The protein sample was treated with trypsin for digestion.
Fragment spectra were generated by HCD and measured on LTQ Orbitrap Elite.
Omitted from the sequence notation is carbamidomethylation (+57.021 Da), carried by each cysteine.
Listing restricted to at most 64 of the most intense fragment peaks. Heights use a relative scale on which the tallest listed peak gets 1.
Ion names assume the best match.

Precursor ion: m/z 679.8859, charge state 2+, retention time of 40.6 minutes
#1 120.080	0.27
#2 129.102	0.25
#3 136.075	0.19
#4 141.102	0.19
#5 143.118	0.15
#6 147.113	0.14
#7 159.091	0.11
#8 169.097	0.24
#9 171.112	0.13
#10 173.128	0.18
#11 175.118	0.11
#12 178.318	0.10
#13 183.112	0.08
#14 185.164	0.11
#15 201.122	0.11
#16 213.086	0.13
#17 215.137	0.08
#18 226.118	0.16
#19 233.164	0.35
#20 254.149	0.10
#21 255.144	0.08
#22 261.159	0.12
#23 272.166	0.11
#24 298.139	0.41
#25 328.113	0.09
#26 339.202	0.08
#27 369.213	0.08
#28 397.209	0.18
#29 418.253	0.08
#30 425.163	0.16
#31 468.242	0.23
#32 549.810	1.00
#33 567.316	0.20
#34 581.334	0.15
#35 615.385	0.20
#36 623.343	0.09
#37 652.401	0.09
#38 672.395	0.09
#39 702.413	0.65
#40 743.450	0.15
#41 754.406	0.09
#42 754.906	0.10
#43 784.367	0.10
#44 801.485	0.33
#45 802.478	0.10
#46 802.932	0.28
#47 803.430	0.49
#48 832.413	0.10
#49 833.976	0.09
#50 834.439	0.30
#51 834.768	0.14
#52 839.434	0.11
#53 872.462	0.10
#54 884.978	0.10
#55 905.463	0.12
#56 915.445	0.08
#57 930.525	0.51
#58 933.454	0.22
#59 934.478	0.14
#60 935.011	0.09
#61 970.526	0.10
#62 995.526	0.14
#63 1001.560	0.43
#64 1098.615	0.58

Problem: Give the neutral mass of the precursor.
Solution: 1357.757 Da, i.e. (m/z − 1.00728) × 2.

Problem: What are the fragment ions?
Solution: 120.080 immonium F, 129.102 y1-H2O, 147.113 y1, 233.164 a2, 261.159 b2, 298.139 int(PAE), 397.209 int(PAEV), 549.810 y12²⁺, 615.385 y7, 623.343 y13²⁺, 702.413 y8, 801.485 y9, 930.525 y10, 1001.560 y11, 1098.615 y12

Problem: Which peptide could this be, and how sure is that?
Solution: LFPAEVSGGVAAIK, 99%